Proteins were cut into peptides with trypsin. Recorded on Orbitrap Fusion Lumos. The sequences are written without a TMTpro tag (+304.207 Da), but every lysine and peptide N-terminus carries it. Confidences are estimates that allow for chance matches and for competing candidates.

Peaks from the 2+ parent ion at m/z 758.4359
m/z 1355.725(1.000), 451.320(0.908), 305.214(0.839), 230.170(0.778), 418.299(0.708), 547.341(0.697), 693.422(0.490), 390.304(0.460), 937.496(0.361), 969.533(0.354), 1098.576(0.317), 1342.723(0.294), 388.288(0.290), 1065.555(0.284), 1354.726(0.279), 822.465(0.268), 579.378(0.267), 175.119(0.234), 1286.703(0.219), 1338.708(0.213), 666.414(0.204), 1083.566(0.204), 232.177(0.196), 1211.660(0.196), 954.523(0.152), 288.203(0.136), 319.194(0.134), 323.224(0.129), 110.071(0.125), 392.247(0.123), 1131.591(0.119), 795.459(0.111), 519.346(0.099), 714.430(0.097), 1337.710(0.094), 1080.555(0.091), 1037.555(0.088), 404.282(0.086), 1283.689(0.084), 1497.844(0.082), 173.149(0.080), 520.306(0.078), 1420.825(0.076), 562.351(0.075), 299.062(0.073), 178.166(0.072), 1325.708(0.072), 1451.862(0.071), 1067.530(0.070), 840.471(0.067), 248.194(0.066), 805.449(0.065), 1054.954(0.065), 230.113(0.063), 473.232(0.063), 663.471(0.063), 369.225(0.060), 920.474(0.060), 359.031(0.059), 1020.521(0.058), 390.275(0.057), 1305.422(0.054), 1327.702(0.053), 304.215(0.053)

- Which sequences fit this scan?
  LEFENQK
Confidence in the match: 99%

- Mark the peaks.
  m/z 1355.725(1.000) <?>, 451.320(0.908) <y1>, 305.214(0.839) <cleaved tag>, 230.170(0.778) <?>, 418.299(0.708) <b1>, 547.341(0.697) <b2>, 693.422(0.490) <y3>, 390.304(0.460) <a1>, 937.496(0.361) <b5>, 969.533(0.354) <y5>, 1098.576(0.317) <y6>, 1342.723(0.294) <?>, 388.288(0.290) <?>, 1065.555(0.284) <b6>, 1354.726(0.279) <?>, 822.465(0.268) <y4>, 579.378(0.267) <y2>, 175.119(0.234) <?>, 1286.703(0.219) <?>, 1338.708(0.213) <?>, 666.414(0.204) <a3>, 1083.566(0.204) <?>, 232.177(0.196) <?>, 1211.660(0.196) <?>, 954.523(0.152) <?>, 288.203(0.136) <?>, 319.194(0.134) <?>, 323.224(0.129) <?>, 110.071(0.125) <?>, 392.247(0.123) <?>, 1131.591(0.119) <?>, 795.459(0.111) <?>, 519.346(0.099) <a2>, 714.430(0.097) <?>, 1337.710(0.094) <?>, 1080.555(0.091) <y6-H2O>, 1037.555(0.088) <a6>, 404.282(0.086) <?>, 1283.689(0.084) <?>, 1497.844(0.082) <?>, 173.149(0.080) <?>, 520.306(0.078) <?>, 1420.825(0.076) <?>, 562.351(0.075) <y2-NH3>, 299.062(0.073) <?>, 178.166(0.072) <?>, 1325.708(0.072) <?>, 1451.862(0.071) <?>, 1067.530(0.070) <?>, 840.471(0.067) <?>, 248.194(0.066) <?>, 805.449(0.065) <b4-H2O>, 1054.954(0.065) <?>, 230.113(0.063) <?>, 473.232(0.063) <?>, 663.471(0.063) <?>, 369.225(0.060) <?>, 920.474(0.060) <b5-NH3>, 359.031(0.059) <?>, 1020.521(0.058) <?>, 390.275(0.057) <?>, 1305.422(0.054) <?>, 1327.702(0.053) <?>, 304.215(0.053) <?>